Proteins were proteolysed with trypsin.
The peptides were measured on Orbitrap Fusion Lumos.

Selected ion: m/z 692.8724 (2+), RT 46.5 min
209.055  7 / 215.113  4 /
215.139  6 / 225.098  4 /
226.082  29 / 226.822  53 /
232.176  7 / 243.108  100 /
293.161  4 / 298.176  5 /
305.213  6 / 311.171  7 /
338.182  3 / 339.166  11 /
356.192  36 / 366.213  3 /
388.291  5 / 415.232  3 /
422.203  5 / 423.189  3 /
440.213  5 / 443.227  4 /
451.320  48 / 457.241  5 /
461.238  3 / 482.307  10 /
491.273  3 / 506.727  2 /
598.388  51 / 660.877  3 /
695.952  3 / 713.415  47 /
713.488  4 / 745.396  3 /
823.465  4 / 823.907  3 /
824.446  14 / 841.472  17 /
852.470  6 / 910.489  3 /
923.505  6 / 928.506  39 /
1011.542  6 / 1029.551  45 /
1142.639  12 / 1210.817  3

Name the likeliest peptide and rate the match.
NQITSQDFK[TMTpro] (0.99)

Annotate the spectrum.
215.11 is a2; 215.14 is int. IT; 225.10 is b2-H2O; 226.08 is b2-NH3; 243.11 is b2; 305.21 is intact tag; 338.18 is b3-H2O; 339.17 is b3-NH3; 356.19 is b3; 440.21 is b4-NH3; 451.32 is y1; 457.24 is b4; 598.39 is y2; 713.42 is y3; 823.47 is y4-H2O; 824.45 is y4-NH3; 841.47 is y4; 910.49 is y5-H2O; 928.51 is y5; 1011.54 is y6-H2O; 1029.55 is y6; 1142.64 is y7